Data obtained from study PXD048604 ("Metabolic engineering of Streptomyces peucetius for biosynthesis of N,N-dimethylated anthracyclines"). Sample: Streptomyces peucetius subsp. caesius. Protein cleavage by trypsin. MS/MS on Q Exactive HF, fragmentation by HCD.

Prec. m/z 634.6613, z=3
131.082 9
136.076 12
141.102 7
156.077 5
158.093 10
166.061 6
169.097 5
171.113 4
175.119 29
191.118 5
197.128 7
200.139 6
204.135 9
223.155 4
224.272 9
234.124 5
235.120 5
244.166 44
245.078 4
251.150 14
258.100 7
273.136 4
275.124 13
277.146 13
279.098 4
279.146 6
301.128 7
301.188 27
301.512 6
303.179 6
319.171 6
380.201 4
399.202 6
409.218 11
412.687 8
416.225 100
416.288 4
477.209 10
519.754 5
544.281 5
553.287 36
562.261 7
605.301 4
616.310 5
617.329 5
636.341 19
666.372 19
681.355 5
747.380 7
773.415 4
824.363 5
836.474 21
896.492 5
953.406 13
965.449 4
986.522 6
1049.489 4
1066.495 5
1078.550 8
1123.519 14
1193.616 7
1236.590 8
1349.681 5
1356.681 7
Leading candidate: TLH[Carbamidomethyl]HYDEIGLLHPSGR (55%) / [Carbamidomethyl]-TLHHYDEIGLLHPSGR (15%) / other (30%)
Same sequence; the site is what is uncertain.
Matched peaks under the best match: 416.225 -> y(4); 553.287 -> y(5); 175.119 -> y(1); 836.474 -> y(8); 666.372 -> y(6); 251.150 -> internal LH; 1123.519 -> b(9); 277.146 -> y(5)++; 953.406 -> b(7); 136.076 -> Imm-Y; 409.218 -> b(3); 477.209 -> b(7)++; 158.093 -> y(1)-NH3; 1236.590 -> b(10); 412.687 -> b(6)++; 1356.681 -> y(12); 197.128 -> b(2)-H2O; 301.128 -> internal HY; 1193.616 -> y(11); 747.380 -> y(13)++; 562.261 -> b(9)++; 319.171 -> y(3); 399.202 -> y(4)-NH3; 235.120 -> internal HP; 1349.681 -> b(11); 824.363 -> b(6); 1066.495 -> b(8); 171.113 -> internal IG; 223.155 -> internal LH-CO; 279.098 -> internal YD; 273.136 -> internal HY-CO; 245.078 -> internal DE